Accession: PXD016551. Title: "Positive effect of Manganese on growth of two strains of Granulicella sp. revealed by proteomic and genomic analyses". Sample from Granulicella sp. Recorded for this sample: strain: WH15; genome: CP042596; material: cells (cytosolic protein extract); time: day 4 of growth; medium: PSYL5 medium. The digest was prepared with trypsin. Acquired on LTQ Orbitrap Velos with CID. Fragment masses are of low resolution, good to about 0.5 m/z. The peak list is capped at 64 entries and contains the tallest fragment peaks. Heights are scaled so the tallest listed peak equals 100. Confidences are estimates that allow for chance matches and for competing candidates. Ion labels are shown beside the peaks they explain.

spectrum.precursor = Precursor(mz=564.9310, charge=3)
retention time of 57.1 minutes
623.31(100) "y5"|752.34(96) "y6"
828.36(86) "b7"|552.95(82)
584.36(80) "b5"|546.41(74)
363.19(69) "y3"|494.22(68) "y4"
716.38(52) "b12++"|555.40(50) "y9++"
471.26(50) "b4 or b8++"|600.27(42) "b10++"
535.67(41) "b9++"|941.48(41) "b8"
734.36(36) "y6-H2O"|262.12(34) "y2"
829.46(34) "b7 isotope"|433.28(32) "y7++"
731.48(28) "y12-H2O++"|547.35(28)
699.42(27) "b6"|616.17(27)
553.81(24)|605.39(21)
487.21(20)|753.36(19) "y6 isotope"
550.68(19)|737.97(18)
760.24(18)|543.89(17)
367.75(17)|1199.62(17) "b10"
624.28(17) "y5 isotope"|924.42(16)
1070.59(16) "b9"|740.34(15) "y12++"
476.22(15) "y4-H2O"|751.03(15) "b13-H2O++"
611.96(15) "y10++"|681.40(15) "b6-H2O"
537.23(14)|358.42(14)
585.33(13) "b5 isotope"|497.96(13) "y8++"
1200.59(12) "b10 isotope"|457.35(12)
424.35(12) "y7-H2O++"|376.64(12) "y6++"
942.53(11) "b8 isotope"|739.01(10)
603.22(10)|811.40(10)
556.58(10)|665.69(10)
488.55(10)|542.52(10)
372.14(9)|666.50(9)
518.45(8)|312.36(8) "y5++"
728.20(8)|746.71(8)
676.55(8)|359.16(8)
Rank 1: VNEQIDEIEEMTSR (confidence 99%)
Modified residues: none; Formula: C68H113N19O29S; Calculated monoisotopic mass: 1691.7672 Da; Mass error: +2.3 ppm; Matched intensity: 68%